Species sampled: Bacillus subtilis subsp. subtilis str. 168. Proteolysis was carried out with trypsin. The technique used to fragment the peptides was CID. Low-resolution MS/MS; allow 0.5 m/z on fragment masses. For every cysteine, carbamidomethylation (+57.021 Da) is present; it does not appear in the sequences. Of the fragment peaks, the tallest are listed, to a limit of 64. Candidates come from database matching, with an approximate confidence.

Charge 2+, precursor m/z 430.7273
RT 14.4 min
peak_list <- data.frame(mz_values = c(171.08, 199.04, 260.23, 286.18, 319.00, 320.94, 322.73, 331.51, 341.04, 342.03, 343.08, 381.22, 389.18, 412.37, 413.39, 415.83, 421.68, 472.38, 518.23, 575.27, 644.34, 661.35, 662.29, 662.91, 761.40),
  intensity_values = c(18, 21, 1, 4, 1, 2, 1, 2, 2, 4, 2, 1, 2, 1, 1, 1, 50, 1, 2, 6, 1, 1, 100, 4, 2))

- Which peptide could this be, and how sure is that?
  VVSGEVDR (0.99)

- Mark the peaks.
  171.08 (a2) | 199.04 (b2) | 286.18 (b3) | 331.51 (y6++) | 389.18 (y3) | 421.68 (p-H2O++) | 518.23 (y4) | 575.27 (y5) | 662.29 (y6)

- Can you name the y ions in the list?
  y3, y4, y5 and y6.

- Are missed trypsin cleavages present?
  No site was missed.

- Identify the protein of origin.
  Putative sugar phosphate isomerase YwlF (ywlF, P39156), residues 54 to 61.